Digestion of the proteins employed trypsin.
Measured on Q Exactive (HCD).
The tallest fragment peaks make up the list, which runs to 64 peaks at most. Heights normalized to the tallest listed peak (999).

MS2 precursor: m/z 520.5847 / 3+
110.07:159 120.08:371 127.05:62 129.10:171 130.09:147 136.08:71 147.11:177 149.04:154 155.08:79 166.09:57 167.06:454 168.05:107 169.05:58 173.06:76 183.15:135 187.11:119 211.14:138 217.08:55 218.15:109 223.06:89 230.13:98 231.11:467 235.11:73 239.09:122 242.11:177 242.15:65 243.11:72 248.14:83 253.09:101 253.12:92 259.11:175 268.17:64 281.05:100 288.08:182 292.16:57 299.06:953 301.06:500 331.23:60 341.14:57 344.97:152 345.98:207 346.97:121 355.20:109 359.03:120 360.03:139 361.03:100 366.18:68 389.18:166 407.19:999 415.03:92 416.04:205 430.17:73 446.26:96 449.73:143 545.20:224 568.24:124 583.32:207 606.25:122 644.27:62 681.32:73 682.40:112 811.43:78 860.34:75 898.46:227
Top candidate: QFGDDVSEVHDIAK, secure
Precursor error: +3.8 ppm
Bonds covered: 7 of 13
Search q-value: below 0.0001
Order not fixed by the main ion series: Q1-V6, E8-V9
Interpreted peaks:
mz,ion
110.07,immonium H
120.08,immonium F
129.10,y1-H2O
130.09,y1-NH3
147.11,y1
218.15,y2
248.14,a2
259.11,b2-NH3
288.08,internal GDD
292.16,y5²⁺
331.23,y3
366.18,internal EVH
430.17,b4-H2O
446.26,y4
449.73,y8²⁺
545.20,b5-H2O
583.32,y5
606.25,b11-H2O²⁺
644.27,b6-H2O
811.43,y7
860.34,b8-H2O
898.46,y8